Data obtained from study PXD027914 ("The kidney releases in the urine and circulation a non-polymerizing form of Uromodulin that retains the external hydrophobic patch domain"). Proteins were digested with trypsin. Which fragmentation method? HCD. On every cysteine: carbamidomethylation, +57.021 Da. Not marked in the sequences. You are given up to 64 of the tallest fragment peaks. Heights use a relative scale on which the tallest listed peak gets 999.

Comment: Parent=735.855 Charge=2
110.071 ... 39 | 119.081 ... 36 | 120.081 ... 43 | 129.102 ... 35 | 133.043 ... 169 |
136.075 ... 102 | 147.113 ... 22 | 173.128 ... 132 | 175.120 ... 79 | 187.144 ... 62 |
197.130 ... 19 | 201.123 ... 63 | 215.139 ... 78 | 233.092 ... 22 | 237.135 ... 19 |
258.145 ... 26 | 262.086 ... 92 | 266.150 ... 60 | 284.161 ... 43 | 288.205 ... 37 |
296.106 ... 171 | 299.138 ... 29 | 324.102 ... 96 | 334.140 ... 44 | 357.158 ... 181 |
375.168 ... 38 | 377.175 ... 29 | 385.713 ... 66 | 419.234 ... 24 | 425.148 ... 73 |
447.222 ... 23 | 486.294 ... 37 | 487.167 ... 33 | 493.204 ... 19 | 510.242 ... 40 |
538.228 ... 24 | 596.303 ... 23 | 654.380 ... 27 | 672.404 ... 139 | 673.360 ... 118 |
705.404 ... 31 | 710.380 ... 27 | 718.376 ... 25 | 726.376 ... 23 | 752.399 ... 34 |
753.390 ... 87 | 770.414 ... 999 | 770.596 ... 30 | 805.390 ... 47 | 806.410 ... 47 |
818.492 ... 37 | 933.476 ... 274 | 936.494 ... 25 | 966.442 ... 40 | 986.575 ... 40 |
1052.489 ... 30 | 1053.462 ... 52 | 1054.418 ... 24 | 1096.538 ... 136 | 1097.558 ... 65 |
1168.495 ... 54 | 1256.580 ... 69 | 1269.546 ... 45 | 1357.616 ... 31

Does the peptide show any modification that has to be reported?
Negative.

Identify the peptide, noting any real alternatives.
#1 ITCYYPPTSVNR 99%

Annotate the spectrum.
133.043: imm. C(cam)
136.075: imm. Y
175.120: y1
187.144: a2
197.130: b2-H2O
215.139: b2
262.086: int(TC)
296.106: int(CY-CO)
324.102: int(CY)
357.158: b3-H2O
375.168: b3
385.713: y7++
425.148: int(TCY)
538.228: b4
596.303: int(PPTSVN)
673.360: y6
752.399: y7-H2O
753.390: y7-NH3
770.414: y7
933.476: y8
1096.538: y9
1256.580: y10
1357.616: y11

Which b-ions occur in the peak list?
b2, b3 and b4.